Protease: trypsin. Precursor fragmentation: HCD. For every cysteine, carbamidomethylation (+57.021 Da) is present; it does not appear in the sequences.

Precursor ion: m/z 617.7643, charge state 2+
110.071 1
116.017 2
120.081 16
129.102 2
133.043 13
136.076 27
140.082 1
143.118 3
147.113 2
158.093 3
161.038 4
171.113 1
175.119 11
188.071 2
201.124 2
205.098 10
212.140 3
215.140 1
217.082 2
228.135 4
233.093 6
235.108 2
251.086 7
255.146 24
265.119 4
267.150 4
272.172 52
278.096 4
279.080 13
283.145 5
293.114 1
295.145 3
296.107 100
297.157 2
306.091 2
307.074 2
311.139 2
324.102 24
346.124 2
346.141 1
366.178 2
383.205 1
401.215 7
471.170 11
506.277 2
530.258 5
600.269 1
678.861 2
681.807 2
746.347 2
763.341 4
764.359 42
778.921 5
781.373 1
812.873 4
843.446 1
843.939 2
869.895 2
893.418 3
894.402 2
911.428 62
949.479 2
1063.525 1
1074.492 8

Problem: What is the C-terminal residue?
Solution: The residue is arginine (R).

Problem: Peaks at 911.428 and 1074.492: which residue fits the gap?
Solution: A residue mass of 163.063, that of tyrosine (Y), matches the observed gap of 163.064.

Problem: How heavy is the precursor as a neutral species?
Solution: Take the m/z, subtract 1.00728, multiply what remains by 2, and you get 1233.514 Da.

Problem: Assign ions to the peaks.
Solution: y1 +R at 175.119, y2 +P at 272.172, y3 +E at 401.215, y4 +E at 530.258, y6 +FS at 764.359, y7 +F at 911.428, y8 +Y at 1074.492, b2 +CY at 324.102, b3 +F at 471.170, y1-NH3 at 158.093, y2-NH3 at 255.146, y3-H2O at 383.205, y5-NH3 at 600.269, y6-H2O at 746.347, y7-H2O at 893.418, y7-NH3 at 894.402, b2-H2O at 306.091, a1 at 133.043, a2 at 296.107, int(SE) at 217.082, int(FS) at 235.108, int(FF-CO) at 267.150, int(YF-CO) at 283.145, int(FF) at 295.145, int(YF) at 311.139, int(SEE) at 346.124, immonium F at 120.081, immonium Y at 136.076

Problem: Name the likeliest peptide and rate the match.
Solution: {"CYFFSEEPR": "99%"}

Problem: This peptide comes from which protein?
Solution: C-type lectin domain family 2 member L (CLEC2L, P0C7M8), residues 111 to 119.

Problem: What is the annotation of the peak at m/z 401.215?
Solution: That's y3 at m/z 401.215, in other words the last 3 residues (EPR), charge 1+.

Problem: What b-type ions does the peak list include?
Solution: b2 and b3.